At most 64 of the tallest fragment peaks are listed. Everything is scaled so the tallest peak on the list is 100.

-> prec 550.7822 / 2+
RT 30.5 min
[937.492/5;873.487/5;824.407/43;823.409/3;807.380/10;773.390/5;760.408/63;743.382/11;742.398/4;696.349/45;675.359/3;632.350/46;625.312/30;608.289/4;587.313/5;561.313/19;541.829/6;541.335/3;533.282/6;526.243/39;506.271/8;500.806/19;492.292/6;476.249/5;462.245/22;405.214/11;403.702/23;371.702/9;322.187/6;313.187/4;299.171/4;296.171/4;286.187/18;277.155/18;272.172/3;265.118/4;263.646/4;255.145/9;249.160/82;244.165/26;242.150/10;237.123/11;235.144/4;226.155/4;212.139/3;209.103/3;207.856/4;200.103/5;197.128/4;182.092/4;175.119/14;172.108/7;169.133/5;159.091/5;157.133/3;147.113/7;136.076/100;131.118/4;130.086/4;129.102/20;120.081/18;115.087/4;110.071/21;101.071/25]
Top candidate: YLQAVGM[+15.9949]FR
Confidence: 0.99
Modifications: oxidation on M7 | Elemental formula: C50H77N13O13S | Mass error: +1.3 ppm | From protein: Cytoplasmic aconitate hydratase (ACO1, P21399) | Protein positions: 336-344
Identified fragments: 101.07 [imm. Q], 120.08 [imm. F], 136.08 [imm. Y], 172.11 [internal QA-CO], 175.12 [y1+], 200.10 [internal QA], 242.15 [internal LQ], 249.16 [a2+], 277.16 [b2+], 299.17 [internal QAV], 313.19 [internal LQA], 322.19 [y2+], 405.21 [b3+], 462.25 [y4-CH4SO+], 476.25 [b4+], 526.24 [y4+], 561.31 [y5-CH4SO+], 608.29 [y5-NH3+], 625.31 [y5+], 632.35 [y6-CH4SO+], 696.35 [y6+], 760.41 [y7-CH4SO+], 807.38 [y7-NH3+], 824.41 [y7+], 937.49 [y8+]

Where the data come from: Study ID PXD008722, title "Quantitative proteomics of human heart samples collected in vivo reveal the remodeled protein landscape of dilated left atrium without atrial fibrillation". The sample under study is from Homo sapiens. Recorded for this sample: material: right atrium biopsy; clinical group: mitral valve regurgitation; fraction: 6. Proteins were digested with trypsin. Fragmentation: HCD; instrument: Q Exactive.